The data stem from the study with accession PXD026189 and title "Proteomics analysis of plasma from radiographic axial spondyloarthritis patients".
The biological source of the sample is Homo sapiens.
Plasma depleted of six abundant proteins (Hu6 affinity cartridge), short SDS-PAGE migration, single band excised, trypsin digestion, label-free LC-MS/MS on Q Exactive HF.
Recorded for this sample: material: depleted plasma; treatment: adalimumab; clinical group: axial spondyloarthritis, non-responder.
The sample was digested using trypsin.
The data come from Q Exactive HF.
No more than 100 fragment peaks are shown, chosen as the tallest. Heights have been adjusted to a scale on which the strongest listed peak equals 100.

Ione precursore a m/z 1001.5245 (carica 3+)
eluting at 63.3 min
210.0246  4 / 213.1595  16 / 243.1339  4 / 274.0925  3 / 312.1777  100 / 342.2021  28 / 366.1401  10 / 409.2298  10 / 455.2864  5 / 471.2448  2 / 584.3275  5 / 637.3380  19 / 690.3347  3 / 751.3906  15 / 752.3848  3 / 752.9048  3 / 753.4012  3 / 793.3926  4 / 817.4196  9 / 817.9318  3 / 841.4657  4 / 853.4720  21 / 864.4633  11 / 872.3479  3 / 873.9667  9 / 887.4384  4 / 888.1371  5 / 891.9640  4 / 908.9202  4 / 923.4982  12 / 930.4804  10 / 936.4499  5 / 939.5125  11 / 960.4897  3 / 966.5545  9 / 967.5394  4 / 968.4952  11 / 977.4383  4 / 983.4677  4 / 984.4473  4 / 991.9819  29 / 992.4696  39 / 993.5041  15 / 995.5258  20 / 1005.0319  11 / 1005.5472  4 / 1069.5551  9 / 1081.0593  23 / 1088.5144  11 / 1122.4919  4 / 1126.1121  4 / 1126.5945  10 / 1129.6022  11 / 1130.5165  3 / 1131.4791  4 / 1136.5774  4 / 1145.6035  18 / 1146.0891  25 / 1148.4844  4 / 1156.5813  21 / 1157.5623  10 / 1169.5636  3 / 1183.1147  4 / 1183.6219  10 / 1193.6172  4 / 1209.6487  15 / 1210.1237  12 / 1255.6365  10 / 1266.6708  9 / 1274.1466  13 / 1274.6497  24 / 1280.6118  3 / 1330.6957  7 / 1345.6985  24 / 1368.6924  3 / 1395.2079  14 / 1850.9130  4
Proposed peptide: VLQ[+0.9840]IEKEGAIHREELVYELNPLDHR isolated at M+1 (0.90)
Mods: deamidation on Q3 | Chemical formula: C133H213N37O42 | Theoretical neutral mass: 3000.5669 Da
Interpreted peaks: b2 (213.16) | internal LQ[+0.9840] (243.13) | y2 (312.18) | b3 (342.20) | b4 (455.29) | internal EELV (471.24) | b5 (584.33) | y5 (637.34) | y6 (751.39) | b13(2+) (752.90) | b13(2+) isotope (753.40) | b14(2+) (817.42) | b7 (841.47) | y7 (864.46) | b15(2+) (873.97) | y14(2+) (891.96) | b16(2+) (923.50) | y23(3+) (930.48) | y15(2+) (960.49) | y8 (993.50) | p-NH3(3+) (995.53) | b17(2+) (1005.03) | b18(2+) (1069.56) | y18(2+) (1081.06) | b19(2+) (1126.11) | y19-H2O(2+) (1136.58) | y19(2+) (1145.60) | y9 (1156.58) | b20(2+) (1183.11) | b20(2+) isotope (1183.62) | y20(2+) (1209.65) | y10 (1255.64) | y21(2+) (1274.15) | y21(2+) isotope (1274.65) | y22(2+) (1330.70) | b23(2+) (1345.70) | y23(2+) (1395.21)